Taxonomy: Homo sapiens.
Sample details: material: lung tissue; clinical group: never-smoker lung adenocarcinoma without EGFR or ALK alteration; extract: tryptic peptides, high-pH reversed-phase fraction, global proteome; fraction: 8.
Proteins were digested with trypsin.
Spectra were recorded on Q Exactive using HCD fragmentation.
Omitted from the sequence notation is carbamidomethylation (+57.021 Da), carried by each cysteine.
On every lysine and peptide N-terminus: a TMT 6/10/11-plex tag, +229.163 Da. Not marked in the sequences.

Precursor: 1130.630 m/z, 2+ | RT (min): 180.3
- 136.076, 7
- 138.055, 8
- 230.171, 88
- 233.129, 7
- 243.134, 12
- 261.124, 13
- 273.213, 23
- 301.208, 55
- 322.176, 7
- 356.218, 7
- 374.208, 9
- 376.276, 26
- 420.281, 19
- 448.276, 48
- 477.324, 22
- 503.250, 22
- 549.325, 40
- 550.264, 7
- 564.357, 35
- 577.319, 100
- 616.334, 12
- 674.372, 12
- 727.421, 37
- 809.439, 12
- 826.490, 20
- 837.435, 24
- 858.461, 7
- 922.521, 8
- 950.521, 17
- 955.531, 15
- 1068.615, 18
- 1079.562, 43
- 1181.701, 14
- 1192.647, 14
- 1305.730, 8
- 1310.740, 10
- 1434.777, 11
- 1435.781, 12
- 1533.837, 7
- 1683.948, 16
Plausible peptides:
1. AFEPYLEILEVYSTK	very strong
PTMs: only the fixed ones | Chemical formula: C102[13C]8H168N18[15N]2O30 | Calculated monoisotopic mass: 2259.2444 Da | Protein match: Sphingosine-1-phosphate lyase 1 (SGPL1, O95470)
Peaks accounted for: [(136.076, "imm Y"), (230.171, "intact tag"), (233.129, "int PY-CO"), (243.134, "int LE"), (261.124, "int PY"), (273.213, "a1+"), (301.208, "b1+"), (356.218, "int LEI"), (374.208, "int PYL"), (376.276, "y1+"), (420.281, "a2+"), (448.276, "b2+"), (477.324, "y2+"), (503.250, "int EPYL"), (549.325, "a3+"), (564.357, "y3+"), (577.319, "b3+"), (616.334, "int PYLEI"), (674.372, "b4+"), (727.421, "y4+"), (809.439, "a5+"), (826.490, "y5+"), (837.435, "b5+"), (922.521, "a6+"), (950.521, "b6+"), (955.531, "y6+"), (1068.615, "y7+"), (1079.562, "b7+"), (1181.701, "y8+"), (1192.647, "b8+"), (1305.730, "b9+"), (1310.740, "y9+"), (1434.777, "b10+"), (1435.781, "b10+ isotope"), (1533.837, "b11+"), (1683.948, "y12+")]